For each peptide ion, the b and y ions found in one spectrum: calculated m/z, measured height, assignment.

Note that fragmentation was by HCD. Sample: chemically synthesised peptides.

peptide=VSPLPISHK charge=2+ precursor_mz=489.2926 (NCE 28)
• 147.11   3 [y1]
• 187.11   21 [b2]
• 284.17   3 [y2]
• 291.17   8 [y5^2]
• 371.20   4 [y3]
• 396.24   74 [y7^2]
• 397.24   2 [b4]
• 439.76   22 [y8^2]
• 484.29   2 [y4]
• 581.34   100 [y5]
• 694.41   9 [b7]
• 791.48   48 [y7]
• 878.51   6 [y8]

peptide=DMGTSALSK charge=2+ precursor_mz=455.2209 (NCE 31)
• 147.11   3 [y1]
• 234.14   14 [y2]
• 247.07   13 [b2]
• 304.10   4 [b3]
• 347.23   7 [y3]
• 397.71   2 [y8^2]
• 418.27   6 [y4]
• 505.30   13 [y5]
• 606.35   10 [y6]
• 663.37   100 [y7]

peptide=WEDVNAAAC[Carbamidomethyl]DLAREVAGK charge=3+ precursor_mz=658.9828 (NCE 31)
• 147.11   13 [y1]
• 204.13   37 [y2]
• 275.17   36 [y3]
• 316.13   36 [b2]
• 374.24   8 [y4]
• 422.26   9 [y8^2]
• 431.16   21 [b3]
• 559.78   12 [y10^2]
• 595.30   21 [y11^2]
• 630.82   35 [y12^2]
• 666.34   46 [y13^2]
• 723.36   83 [y14^2]
• 730.42   13 [y7]
• 772.90   40 [y15^2]
• 830.41   100 [y16^2]
• 843.50   14 [y8]
• 894.93   54 [y17^2]
• 958.53   13 [y9]
• 1118.56   27 [y10]
• 1189.60   28 [y11]
• 1260.64   19 [y12]
• 1331.67   6 [y13]
• 1445.72   2 [y14]

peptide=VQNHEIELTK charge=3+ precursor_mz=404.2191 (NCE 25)
• 147.11   22 [y1]
• 228.13   16 [b2]
• 240.12   5 [b4^2]
• 248.16   22 [y2]
• 304.64   11 [b5^2]
• 361.24   16 [y3]
• 425.71   3 [b7^2]
• 435.24   22 [y7^2]
• 479.24   5 [b4]
• 490.29   22 [y4]
• 492.26   100 [y8^2]
• 556.29   84 [y9^2]
• 603.37   19 [y5]
• 608.28   8 [b5]
• 732.41   16 [y6]
• 850.41   5 [b7]
• 869.47   8 [y7]

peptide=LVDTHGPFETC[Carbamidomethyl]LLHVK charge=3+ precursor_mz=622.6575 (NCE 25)
• 147.11   5 [y1]
• 213.16   14 [b2]
• 246.18   3 [y2]
• 383.24   5 [y3]
• 385.22   4 [y6^2]
• 435.75   7 [y7^2]
• 496.32   5 [y4]
• 498.74   4 [b9^2]
• 500.27   1 [y8^2]
• 549.27   2 [b10^2]
• 566.29   1 [b5]
• 609.41   7 [y5]
• 622.33   78 [y10^2]
• 623.31   31 [b6]
• 629.28   4 [b11^2]
• 650.84   11 [y11^2]
• 719.37   12 [y12^2]
• 742.37   1 [b13^2]
• 769.44   10 [y6]
• 769.89   10 [y13^2]
• 810.90   9 [b14^2]
• 827.41   100 [y14^2]
• 860.43   5 [b15^2]
• 867.44   3 [b8]
• 870.49   9 [y7]
• 876.94   28 [y15^2]
• 996.48   6 [b9]
• 999.53   3 [y8]
• 1097.53   1 [b10]
• 1243.65   1 [y10]
• 1300.67   3 [y11]

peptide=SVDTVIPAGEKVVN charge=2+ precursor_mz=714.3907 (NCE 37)
• 133.06   22 [y1]
• 187.11   100 [b2]
• 232.13   10 [y2]
• 302.13   52 [b3]
• 403.18   86 [b4]
• 407.23   12 [y8^2]
• 459.29   24 [y4]
• 502.25   22 [b5]
• 513.30   12 [y10^2]
• 588.34   3 [y5]
• 615.33   2 [b6]
• 645.36   10 [y6]
• 716.39   5 [y7]
• 813.45   66 [y8]
• 926.53   14 [y9]

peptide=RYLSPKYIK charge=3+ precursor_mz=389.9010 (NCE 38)
• 147.11   69 [y1]
• 260.20   21 [y2]
• 320.17   100 [b2]
• 324.71   5 [y5^2]
• 423.26   23 [y3]
• 433.26   76 [b3]
• 454.75   8 [b7^2]
• 520.29   86 [b4]
• 551.36   15 [y4]
• 617.34   9 [b5]
• 648.41   7 [y5]
• 745.44   28 [b6]